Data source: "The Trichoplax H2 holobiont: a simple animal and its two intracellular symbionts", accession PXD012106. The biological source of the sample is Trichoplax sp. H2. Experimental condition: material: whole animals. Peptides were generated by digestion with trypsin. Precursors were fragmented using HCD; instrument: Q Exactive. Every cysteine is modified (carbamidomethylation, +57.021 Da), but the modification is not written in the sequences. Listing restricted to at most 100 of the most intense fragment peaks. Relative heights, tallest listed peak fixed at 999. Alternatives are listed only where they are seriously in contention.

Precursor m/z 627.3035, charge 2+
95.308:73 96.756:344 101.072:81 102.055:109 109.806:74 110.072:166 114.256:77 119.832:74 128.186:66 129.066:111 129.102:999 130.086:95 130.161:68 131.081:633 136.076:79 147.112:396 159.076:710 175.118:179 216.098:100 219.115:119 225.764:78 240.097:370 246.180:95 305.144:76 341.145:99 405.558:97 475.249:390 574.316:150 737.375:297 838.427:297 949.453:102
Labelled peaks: 147.11 = y1, 246.18 = y2, 475.25 = y4, 574.32 = y5, 737.38 = y6, 838.43 = y7, 159.08 = b2, 129.10 = y1-H2O, 130.09 = y1-NH3, 949.45 = y8-NH3, 131.08 = a2, 101.07 = Q immonium, 102.06 = E immonium, 136.08 = Y immonium
Leading candidate: SAEQTYVDNVK
ID confidence: 99%
Also possible: none
Chemical formula: C53H84N14O21 | Calculated monoisotopic mass: 1252.5935 Da | Mass error: -0.9 ppm | Cleavages seen: 7 of 10 | Protein: Expressed protein (TRIADDRAFT_63958, B3RYB6) | Position in protein: 250-260 | Measured neutral mass: 1252.592 Da | Order taken from the database: S1-A2, E3-Q4, D8-N9